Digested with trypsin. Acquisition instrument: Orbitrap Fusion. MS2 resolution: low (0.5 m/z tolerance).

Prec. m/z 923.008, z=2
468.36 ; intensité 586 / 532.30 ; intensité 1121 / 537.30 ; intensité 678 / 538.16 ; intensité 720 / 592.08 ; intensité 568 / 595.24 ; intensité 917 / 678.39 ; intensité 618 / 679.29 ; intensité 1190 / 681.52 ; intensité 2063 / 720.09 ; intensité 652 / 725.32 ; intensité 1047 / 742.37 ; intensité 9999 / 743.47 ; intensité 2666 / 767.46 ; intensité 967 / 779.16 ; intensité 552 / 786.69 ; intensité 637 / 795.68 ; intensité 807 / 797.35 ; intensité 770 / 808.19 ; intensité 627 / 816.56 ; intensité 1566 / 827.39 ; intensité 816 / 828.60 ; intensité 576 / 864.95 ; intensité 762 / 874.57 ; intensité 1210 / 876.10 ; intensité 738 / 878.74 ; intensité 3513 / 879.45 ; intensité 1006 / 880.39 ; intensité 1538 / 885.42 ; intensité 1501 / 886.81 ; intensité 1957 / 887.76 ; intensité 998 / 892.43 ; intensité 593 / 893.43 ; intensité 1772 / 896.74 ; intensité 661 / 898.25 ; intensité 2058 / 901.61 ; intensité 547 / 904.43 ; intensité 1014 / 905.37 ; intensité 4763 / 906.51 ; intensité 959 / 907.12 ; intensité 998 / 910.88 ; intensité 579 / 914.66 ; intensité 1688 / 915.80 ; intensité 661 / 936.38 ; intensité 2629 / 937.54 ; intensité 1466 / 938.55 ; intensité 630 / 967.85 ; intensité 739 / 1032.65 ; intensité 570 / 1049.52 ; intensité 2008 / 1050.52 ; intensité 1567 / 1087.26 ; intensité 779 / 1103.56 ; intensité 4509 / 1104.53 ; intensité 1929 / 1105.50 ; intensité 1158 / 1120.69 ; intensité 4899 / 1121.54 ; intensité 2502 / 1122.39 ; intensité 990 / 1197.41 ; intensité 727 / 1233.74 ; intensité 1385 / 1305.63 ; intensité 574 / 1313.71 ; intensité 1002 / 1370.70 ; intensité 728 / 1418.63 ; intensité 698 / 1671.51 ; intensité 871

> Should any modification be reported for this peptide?
No.

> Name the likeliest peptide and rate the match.
VNVNGGAIALGHPLGATGAR (99%)

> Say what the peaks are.
532.30 is y6 | 742.37 is y8 +PL | 879.45 is y9 +H | 936.38 is y10 +G | 1049.52 is y11 +L | 1120.69 is y12 +A | 1233.74 is y13 +I | 681.52 is y15^2+ +GA | 1418.63 is y16 +G | 816.56 is y18^2+ +VN | 725.32 is b8 | 1103.56 is b12 | 1313.71 is b14 +PL | 1370.70 is b15 +G | 1032.65 is y11-NH3 | 595.24 is b7-NH3 | 892.43 is b10-NH3 | 743.47 is y8 isotope | 937.54 is y10 isotope | 1050.52 is y11 isotope | 1104.53 is b12 isotope | 1121.54 is y12 isotope